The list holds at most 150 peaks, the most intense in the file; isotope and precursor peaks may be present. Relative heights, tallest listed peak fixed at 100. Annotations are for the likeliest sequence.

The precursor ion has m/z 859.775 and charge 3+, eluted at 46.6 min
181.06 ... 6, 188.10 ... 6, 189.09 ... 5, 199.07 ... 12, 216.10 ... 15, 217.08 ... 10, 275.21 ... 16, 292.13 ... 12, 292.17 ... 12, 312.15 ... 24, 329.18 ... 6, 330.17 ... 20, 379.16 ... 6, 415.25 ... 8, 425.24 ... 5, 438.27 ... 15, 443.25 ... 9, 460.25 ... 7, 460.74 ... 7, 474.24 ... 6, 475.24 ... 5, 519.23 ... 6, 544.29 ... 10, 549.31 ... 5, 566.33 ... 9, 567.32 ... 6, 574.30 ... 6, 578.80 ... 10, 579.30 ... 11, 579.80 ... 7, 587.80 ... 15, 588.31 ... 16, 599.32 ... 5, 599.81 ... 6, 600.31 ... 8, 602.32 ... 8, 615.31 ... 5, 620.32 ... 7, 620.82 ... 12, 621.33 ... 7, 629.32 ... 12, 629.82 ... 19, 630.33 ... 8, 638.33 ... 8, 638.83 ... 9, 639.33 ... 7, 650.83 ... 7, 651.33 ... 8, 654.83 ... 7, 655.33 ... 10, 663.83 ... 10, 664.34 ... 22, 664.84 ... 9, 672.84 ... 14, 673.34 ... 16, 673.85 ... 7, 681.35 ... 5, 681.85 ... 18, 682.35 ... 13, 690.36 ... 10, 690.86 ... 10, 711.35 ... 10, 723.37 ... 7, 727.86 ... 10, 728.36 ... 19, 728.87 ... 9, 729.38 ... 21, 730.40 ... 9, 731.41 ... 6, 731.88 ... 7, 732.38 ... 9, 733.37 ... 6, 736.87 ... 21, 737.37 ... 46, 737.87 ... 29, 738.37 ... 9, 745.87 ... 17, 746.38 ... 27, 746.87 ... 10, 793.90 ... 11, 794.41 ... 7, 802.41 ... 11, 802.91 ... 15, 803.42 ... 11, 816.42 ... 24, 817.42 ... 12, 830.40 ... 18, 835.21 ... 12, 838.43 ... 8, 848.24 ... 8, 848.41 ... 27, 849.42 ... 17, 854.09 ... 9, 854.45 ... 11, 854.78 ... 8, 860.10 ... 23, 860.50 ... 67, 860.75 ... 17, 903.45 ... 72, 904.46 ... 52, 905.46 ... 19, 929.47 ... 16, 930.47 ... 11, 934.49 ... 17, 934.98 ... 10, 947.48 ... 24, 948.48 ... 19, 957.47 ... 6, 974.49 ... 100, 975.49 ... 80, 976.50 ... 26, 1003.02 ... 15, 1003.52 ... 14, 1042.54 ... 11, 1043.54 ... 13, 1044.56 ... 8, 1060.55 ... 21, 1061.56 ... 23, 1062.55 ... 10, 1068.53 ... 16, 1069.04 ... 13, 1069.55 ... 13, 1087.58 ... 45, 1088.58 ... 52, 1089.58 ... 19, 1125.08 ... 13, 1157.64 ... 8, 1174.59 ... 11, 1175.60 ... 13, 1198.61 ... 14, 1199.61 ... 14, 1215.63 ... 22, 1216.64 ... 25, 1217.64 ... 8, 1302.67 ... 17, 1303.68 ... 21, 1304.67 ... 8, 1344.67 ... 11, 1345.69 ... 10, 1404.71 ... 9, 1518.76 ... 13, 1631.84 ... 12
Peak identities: 188.10 -> internal NT-CO | 189.09 -> a2 | 199.07 -> b2-H2O | 216.10 -> internal NT | 217.08 -> b2 | 275.21 -> y2 | 292.13 -> internal YQ | 292.17 -> internal YK | 312.15 -> b3-H2O | 329.18 -> internal LNT | 330.17 -> b3 | 379.16 -> internal SYQ | 415.25 -> a4 | 425.24 -> b4-H2O | 438.27 -> y3 | 443.25 -> b4 | 474.24 -> b8++ | 544.29 -> y9++ | 549.31 -> y4-NH3 | 566.33 -> y4 | 578.80 -> b10-H2O++ | 579.30 -> b10-H2O++ isotope | 579.80 -> b10-H2O++ 2nd isotope | 587.80 -> b10++ | 588.31 -> b10++ isotope | 599.32 -> y10-H2O++ | 599.81 -> y10-NH3++ | 600.31 -> y10-NH3++ isotope | 629.32 -> b11-H2O++ | 638.33 -> b11++ | 638.83 -> b11++ isotope | 672.84 -> b12-H2O++ | 673.34 -> b12-H2O++ isotope | 673.85 -> b12-H2O++ 2nd isotope | 681.85 -> b12++ | 682.35 -> b12++ isotope | 711.35 -> b6 | 729.38 -> y5 | 736.87 -> b13-H2O++ | 737.37 -> b13-NH3++ | 737.87 -> b13-NH3++ isotope | 738.37 -> b13-NH3++ 2nd isotope | 745.87 -> b13++ | 746.38 -> b13++ isotope | 746.87 -> b13++ 2nd isotope | 793.90 -> b14-NH3++ | 794.41 -> b14-NH3++ isotope | 802.41 -> b14++ | 802.91 -> b14++ isotope | 803.42 -> b14++ 2nd isotope | 816.42 -> y6 | 817.42 -> y6 isotope | 830.40 -> b7-H2O | 848.41 -> b7 | 849.42 -> b7 isotope | 854.09 -> precursor-NH3+++ | 903.45 -> y7 | 904.46 -> y7 isotope | 905.46 -> y7 2nd isotope | 929.47 -> b8-H2O | 930.47 -> b8-H2O isotope | 947.48 -> b8 | 948.48 -> b8 isotope | 957.47 -> y8-NH3 | 974.49 -> y8 | 975.49 -> y8 isotope | 976.50 -> y8 2nd isotope | 1042.54 -> b9-H2O | 1043.54 -> b9-H2O isotope | 1060.55 -> b9 | 1061.56 -> b9 isotope | 1087.58 -> y9 | 1088.58 -> y9 isotope | 1089.58 -> y9 2nd isotope | 1174.59 -> b10 | 1175.60 -> b10 isotope | 1198.61 -> y10-NH3 | 1215.63 -> y10 | 1216.64 -> y10 isotope | 1217.64 -> y10 2nd isotope | 1302.67 -> y11 | 1303.68 -> y11 isotope | 1304.67 -> y11 2nd isotope | 1344.67 -> b12-H2O
Top candidate: ESLIMHHVLNTSQLASSYQYKK (near certain)
Mods: none
Elemental formula: C114H181N31O35S
Matched intensity: 70%
Neutral mass: 2576.303 Da
Stretches of unproven order: E1-S2, M5-H6

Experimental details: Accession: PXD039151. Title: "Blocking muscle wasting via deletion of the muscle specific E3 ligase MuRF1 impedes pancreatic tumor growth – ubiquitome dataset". Sampled organism(s): Mus musculus. The sample: material: tibialis anterior muscle (pooled); extract: diGly (K-ε-GG) ubiquitin remnant peptide enrichment. Proteolysis was carried out with trypsin. Measured on Orbitrap Fusion Lumos (HCD).